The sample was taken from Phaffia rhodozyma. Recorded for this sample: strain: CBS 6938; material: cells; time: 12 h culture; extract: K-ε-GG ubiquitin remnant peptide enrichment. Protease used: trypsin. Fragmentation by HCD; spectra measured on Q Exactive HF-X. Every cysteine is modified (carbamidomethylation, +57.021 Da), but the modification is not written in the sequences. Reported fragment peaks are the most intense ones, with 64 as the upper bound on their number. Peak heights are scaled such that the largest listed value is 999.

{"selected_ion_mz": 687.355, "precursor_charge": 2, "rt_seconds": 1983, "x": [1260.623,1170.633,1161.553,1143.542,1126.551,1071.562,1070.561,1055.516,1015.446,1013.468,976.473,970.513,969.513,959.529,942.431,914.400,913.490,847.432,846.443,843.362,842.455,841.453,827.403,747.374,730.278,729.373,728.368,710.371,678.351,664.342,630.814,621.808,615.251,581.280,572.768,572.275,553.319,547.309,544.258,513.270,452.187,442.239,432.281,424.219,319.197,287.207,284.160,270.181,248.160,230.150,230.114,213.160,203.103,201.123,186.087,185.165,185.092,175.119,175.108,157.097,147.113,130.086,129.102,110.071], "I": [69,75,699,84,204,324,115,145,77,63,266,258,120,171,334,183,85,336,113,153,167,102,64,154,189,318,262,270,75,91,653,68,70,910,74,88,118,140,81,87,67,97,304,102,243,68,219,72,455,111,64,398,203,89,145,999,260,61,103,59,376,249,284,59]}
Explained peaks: 147.113 [y1 +K], 248.160 [y2 +T], 319.197 [y3 +A], 432.281 [y4 +I], 547.309 [y5 +D], 710.371 [y6 +Y], 847.432 [y7 +H], 424.219 [y7^2+], 976.473 [y8 +E], 1161.553 [y10 +GQ], 581.280 [y10^2+], 1260.623 [y11 +V], 630.814 [y11^2+], 213.160 [b2 +IV], 270.181 [b3 +G], 664.342 [b6 +QEH], 827.403 [b7 +Y], 942.431 [b8 +D], 1055.516 [b9 +I], 1126.551 [b10 +A], 129.102 [y1-H2O], 130.086 [y1-NH3], 230.150 [y2-H2O], 544.258 [y9-NH3^2+], 1143.542 [y10-H2O], 572.275 [y10-H2O^2+], 572.768 [y10-NH3^2+], 621.808 [y11-H2O^2+], 185.165 [a2], 678.351 [precursor-H2O^2+], 157.097 [internal VG], 186.087 [internal GQ], 452.187 [internal GQEH], 110.071 [immonium H]
Peptide candidates: {"IVGQEHYDIATK": 0.99}
Explained intensity: 66%; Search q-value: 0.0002; Source protein: ATP synthase subunit beta (A0A0F7ST58); Protein positions: 422-433; Protein's organism: Phaffia rhodozyma